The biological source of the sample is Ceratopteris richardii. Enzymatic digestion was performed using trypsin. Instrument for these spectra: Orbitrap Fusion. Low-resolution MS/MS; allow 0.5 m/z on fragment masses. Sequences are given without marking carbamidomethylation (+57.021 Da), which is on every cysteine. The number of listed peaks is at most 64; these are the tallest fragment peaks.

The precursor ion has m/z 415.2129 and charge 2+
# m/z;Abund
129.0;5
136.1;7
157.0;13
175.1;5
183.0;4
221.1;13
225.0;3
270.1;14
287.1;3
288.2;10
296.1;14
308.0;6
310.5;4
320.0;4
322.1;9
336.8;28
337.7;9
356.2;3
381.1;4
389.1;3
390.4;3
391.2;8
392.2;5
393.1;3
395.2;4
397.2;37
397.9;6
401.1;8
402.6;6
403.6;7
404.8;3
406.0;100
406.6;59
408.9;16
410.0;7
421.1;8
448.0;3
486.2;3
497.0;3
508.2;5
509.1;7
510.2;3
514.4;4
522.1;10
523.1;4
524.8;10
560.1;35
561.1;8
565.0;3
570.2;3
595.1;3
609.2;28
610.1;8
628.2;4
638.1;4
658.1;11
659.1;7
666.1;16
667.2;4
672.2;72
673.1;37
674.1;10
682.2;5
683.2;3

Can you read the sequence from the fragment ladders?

For precursor m/z 415.2129 and charge 2+: neutral mass 828.411 Da.

y series read C-terminus first; origin at water plus a proton (19.018):
y1 175.1: +156.1 = R
y2 322.1: +147.0 = F
y3 421.1: +99.0 = V
y4 522.1: +101.0 = T
y5 609.2: +87.1 = S
y6 666.1: +56.9 = G
Mass difference, last y ion to MH+: 163.3 = Y

b series from the N-terminal end, starting value H+ (1.007):
b2 221.1: +220.1 = a gap that may be G + Y (this step gives no order)
b3 308.0: +86.9 = S
b4 408.9: +100.9 = T
b5 508.2: +99.3 = V
Between the last b ion and the whole peptide (MH+ - H2O): 303.2 = a gap that may be F + R, or M(+15.99) + R (this step gives no order)

We match the spectrum to YGSTVFR, calculated mass 828.413 Da.

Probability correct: 99%
What each peak is:
157.0	y1-H2O
175.1	y1
221.1	b2
296.1	y5-H2O^2+
308.0	b3
322.1	y2
406.0	precursor-H2O^2+
408.9	b4
421.1	y3
508.2	b5
522.1	y4
523.1	y4 M+1
609.2	y5
610.1	y5 M+1
666.1	y6
667.2	y6 M+1